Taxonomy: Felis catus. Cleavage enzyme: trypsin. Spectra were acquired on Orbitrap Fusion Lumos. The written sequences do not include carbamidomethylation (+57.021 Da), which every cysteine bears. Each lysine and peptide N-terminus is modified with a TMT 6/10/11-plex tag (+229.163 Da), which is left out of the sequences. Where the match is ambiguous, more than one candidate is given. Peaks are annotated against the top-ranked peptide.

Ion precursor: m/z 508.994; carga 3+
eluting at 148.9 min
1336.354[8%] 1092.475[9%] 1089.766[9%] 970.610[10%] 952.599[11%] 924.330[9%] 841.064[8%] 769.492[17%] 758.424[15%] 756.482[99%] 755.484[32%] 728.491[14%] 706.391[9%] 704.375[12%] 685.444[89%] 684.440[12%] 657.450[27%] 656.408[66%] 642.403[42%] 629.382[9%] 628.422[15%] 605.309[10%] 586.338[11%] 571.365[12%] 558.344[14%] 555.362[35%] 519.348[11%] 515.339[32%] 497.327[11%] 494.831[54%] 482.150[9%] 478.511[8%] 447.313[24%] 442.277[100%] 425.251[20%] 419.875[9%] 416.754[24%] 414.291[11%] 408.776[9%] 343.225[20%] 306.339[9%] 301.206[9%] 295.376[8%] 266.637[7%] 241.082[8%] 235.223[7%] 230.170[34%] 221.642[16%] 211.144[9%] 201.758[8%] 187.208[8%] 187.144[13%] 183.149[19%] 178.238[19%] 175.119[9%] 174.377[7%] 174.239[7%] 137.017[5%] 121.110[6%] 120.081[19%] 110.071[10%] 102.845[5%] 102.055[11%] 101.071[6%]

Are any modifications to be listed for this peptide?
Nope.

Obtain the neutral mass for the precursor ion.
Computed: 1523.960 Da. Method: (m/z − 1.00728) × 3.

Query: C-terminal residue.
R, that is, arginine.

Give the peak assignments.
175.119 (y1), 442.277 (y4), 221.642 (y4++), 555.362 (y5), 656.408 (y6), 769.492 (y7), 301.206 (b1), 414.291 (b2), 515.339 (b3), 628.422 (b4), 685.444 (b5), 756.482 (b6), 970.610 (b8), 425.251 (y4-NH3), 497.327 (b3-H2O), 952.599 (b8-H2O), 657.450 (a5), 728.491 (a6), 183.149 (internal LP-CO), 211.144 (internal LP), 230.170 (intact tag)

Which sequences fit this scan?
ALTLGALTLPLGR
Posterior probability: 99%

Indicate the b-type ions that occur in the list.
b1, b2, b3, b4, b5, b6 and b8.

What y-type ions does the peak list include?
y1, y4, y5, y6 and y7.

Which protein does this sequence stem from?
Extended synaptotagmin 1 (ESYT1, A0ABI7ZPZ3), residues 551 to 563.